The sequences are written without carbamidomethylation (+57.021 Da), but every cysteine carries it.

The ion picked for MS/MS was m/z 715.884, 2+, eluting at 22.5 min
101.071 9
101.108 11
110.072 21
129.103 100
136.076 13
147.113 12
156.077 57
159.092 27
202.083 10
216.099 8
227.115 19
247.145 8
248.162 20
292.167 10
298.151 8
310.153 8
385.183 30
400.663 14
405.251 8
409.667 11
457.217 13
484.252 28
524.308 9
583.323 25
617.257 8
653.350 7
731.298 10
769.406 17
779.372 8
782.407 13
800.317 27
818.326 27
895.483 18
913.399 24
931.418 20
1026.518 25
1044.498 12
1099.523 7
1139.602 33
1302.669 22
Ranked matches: {"KYLMIEEYLTK": "99%"}
Modifications: none | Formula: C67H107N13O19S | Intensity explained: 40% | Bonds covered: 9 of 10 | Protein match: BAG family molecular chaperone regulator 3 (BAG3, O95817) | Location: 450-460 | Taxon: Homo sapiens | Neutral mass: 1429.753 Da
Peak assignments: a1 (101.11); y1-H2O (129.10); immonium Y (136.08); y1 (147.11); y2 (248.16); b2 (292.17); b3 (405.25); y4 (524.31); y5 (653.35); y6 (782.41); y7 (895.48); y8 (1026.52); y9 (1139.60); y10 (1302.67)

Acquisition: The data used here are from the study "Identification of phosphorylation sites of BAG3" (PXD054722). organism=Homo sapiens. Experimental condition: strain: HEK293; material: cells; genotype: BAG3-FLAG + CaMKIIβ(D-S)-Myc overexpression; extract: anti-FLAG immunoprecipitate, BAG3 gel band, trypsin digest. Digestion enzyme: trypsin. Setup: Q Exactive, HCD.